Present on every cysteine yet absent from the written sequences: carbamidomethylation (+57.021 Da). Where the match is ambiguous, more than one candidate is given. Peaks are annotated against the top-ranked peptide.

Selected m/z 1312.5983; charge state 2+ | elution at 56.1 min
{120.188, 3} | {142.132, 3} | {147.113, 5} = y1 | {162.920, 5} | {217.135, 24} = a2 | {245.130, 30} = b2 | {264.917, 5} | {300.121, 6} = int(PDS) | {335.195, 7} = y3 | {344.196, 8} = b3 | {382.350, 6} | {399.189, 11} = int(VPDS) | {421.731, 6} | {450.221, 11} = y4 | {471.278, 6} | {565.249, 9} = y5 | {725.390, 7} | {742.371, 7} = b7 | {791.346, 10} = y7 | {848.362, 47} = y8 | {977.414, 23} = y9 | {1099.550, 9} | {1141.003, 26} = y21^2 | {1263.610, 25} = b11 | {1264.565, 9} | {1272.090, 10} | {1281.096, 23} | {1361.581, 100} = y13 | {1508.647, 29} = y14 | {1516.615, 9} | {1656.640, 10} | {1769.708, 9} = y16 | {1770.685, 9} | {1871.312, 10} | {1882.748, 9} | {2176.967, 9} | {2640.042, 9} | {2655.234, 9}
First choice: FPVPDSVLNM[Oxidation]FPGTEEGPEDDSTK (prob. 99%)
Modified residues: oxidation on M10 | Molecular formula: C114H170N26O43S | Precursor error: +7.0 ppm | Intensity explained: 70% | Bonds covered: 13 of 23 | Residues whose order the peaks leave open: F1-P2, P4-V7, N9-M10, P12-E15, P18-E19, S22-T23

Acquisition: Sample origin: Homo sapiens. The digestion used trypsin. Frag. method: HCD.